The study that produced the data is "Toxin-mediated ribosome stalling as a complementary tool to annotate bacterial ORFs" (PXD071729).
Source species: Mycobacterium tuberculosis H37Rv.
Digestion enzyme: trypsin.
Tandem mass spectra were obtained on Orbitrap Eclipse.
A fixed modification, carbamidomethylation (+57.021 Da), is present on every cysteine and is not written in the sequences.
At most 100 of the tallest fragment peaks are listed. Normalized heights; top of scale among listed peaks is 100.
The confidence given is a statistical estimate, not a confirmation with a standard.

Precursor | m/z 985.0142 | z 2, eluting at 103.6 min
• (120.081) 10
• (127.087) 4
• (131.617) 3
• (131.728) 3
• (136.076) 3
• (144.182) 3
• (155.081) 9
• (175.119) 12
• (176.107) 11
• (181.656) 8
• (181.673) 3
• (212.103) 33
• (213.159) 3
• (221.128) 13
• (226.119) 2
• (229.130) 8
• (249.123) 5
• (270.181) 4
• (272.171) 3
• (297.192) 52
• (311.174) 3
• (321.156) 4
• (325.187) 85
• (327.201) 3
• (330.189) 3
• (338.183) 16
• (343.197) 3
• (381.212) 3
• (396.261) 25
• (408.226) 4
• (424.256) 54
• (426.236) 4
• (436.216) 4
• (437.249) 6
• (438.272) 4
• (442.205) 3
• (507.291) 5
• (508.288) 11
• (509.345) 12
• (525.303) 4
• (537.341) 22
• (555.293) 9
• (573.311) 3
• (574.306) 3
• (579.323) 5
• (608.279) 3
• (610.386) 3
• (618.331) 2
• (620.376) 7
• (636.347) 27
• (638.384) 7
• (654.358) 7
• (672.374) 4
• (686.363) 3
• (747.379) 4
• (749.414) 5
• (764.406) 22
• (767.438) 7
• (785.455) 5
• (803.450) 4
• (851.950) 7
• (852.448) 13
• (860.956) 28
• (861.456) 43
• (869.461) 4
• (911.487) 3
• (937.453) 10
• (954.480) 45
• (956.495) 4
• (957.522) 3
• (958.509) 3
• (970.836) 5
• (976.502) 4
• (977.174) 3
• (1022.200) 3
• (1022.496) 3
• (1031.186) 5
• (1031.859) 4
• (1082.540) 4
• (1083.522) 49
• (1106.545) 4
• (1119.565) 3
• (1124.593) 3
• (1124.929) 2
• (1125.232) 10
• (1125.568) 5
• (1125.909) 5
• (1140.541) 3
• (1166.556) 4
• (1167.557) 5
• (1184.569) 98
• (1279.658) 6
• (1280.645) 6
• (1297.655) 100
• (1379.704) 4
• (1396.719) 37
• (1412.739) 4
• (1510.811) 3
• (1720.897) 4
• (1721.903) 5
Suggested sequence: FTPGGLVLTEW[+3.9949]QGAAVYR (prob. 90%)
Formula: C91H137N23O26 | Calculated monoisotopic mass: 1968.0105 Da | Matched intensity: 73% | Bonds covered: 14 of 17 | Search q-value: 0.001 | Taxon: Mycobacterium tuberculosis
Peak annotations:
immonium F 120.081
int. PG-CO 127.087
immonium Y 136.076
int. PG 155.081
y1 175.119
int. PGG 212.103
int. LV 213.159
a2 221.128
b2 249.123
int. GLV 270.181
y2-NH3 321.156
int. PGGL 325.187
int. GGLV 327.201
y2 338.183
int. PGGLV 424.256
y3 437.249
b5-H2O 442.205
y4 508.288
int. PGGLVL 537.341
b6-H2O 555.293
y5 579.323
y6 636.347
b7-H2O 654.358
b7 672.374
y7-NH3 747.379
y7 764.406
b8 785.455
y16-H2O++ 851.950
y16-NH3++ 852.448
y16++ 860.956
y16++ iso1 861.456
y17++ 911.487
y8-NH3 937.453
y8 954.480
p-NH3++ 976.502
y9 1083.522
y10-H2O 1166.556
y10-H2O iso1 1167.557
y10 1184.569
y11 1297.655
y12-NH3 1379.704
y12 1396.719
y16 1720.897
y16 iso1 1721.903